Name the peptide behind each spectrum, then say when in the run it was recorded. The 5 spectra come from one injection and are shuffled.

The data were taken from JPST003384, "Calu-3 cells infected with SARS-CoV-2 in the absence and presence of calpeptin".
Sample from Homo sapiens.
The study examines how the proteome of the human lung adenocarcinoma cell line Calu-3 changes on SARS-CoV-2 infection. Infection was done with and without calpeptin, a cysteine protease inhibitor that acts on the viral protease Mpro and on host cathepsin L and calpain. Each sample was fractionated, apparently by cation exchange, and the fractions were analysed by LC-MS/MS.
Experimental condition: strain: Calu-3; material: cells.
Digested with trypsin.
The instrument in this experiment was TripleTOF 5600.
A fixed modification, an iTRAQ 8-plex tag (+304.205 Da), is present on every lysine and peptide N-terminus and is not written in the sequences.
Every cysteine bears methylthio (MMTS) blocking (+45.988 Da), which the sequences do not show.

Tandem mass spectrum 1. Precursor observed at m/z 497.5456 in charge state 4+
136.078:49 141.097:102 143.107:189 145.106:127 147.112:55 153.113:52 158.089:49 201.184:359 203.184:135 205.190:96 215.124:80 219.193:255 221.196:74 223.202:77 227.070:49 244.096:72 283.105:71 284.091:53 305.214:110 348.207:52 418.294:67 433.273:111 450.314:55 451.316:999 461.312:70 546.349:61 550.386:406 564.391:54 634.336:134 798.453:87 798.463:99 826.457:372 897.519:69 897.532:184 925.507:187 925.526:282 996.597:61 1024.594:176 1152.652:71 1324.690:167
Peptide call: RFSMVVQDGIVK
Reliability: 99%
Peaks accounted for:
y1	451.316
y2	550.386
b1	461.312
b3(2+)	348.207
b4	826.457
b5	925.526
b6	1024.594
b7	1152.652
b8(2+)	634.336
b9	1324.690
a4	798.453
a5	897.519
a6	996.597
cleaved tag	305.214
RT: 42.1 min

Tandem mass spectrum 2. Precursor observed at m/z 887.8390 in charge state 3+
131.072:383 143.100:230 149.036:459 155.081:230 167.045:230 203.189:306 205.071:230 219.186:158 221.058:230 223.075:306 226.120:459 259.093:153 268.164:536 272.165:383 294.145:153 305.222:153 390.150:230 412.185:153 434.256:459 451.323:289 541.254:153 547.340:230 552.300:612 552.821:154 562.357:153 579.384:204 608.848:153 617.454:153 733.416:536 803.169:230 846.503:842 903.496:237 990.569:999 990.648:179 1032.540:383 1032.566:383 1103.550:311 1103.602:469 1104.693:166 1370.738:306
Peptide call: EIADLGEALATAVIPQWQK
Reliability: 99%
Peaks accounted for:
y1	451.323
y2	579.384
y5	990.569
b1	434.256
b2	547.340
b4	733.416
b5	846.503
b6	903.496
b7	1032.540
b8	1103.602
y2-17	562.357
b11-18	1370.738
int(PQ)	226.120
int(TAV)	272.165
RT: 68.1 min

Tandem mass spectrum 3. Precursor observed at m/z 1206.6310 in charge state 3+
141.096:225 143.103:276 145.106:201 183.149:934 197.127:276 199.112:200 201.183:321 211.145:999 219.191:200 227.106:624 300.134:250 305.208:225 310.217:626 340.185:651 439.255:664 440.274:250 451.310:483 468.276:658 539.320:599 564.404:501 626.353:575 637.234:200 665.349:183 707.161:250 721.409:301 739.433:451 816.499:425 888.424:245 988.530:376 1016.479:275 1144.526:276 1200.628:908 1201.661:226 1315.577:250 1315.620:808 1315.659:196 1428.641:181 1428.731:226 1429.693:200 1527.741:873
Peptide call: YASICQQNGIVPIVEPEILPDGDHDLK
Reliability: 99%
Peaks accounted for:
y1	451.310
y2	564.404
y4	816.499
y6	988.530
y8	1200.628
b1	468.276
b2	539.320
b3	626.353
b4	739.433
b5	888.424
b6	1016.479
b7	1144.526
b9	1315.620
b11	1527.741
b4-18	721.409
a1	440.274
int(PI-28)	183.149
int(VP)	197.127
int(PI)	211.145
int(PEI)	340.185
int(PIVE)	439.255
int(PIVEPE)	665.349
RT: 58.7 min

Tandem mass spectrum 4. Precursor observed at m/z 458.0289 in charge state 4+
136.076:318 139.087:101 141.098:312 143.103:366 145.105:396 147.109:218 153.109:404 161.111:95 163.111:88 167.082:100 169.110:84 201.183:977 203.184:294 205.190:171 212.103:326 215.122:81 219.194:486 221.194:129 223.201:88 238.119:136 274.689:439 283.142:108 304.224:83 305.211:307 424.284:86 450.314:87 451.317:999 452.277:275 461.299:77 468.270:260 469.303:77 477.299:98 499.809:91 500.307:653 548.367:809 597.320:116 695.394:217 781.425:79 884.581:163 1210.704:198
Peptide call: FKDPNAPK
Reliability: 99%
Peaks accounted for:
y1	451.317
y2	548.367
y2(2+)	274.689
b1	452.277
b2	884.581
b3(2+)	500.307
b5	1210.704
a1	424.284
int(PNA)	283.142
cleaved tag	305.211
RT: 29.9 min

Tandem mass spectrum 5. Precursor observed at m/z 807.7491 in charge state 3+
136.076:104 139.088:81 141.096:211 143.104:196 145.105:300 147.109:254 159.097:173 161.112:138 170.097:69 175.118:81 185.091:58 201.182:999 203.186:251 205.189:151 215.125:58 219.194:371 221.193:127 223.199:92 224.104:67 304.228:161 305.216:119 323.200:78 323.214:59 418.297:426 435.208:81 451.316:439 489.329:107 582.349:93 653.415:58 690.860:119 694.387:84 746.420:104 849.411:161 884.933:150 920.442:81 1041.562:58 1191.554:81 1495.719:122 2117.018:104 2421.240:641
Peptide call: LAEQAERYDDMAAAMK
Reliability: 99%
Peaks accounted for:
y1	451.316
y2	582.349
b1	418.297
b2	489.329
b9(2+)	690.860
b10	1495.719
b12(2+)	849.411
b13(2+)	884.933
b14(2+)	920.442
parent	2421.240
immonium Y	136.076
RT: 46.6 min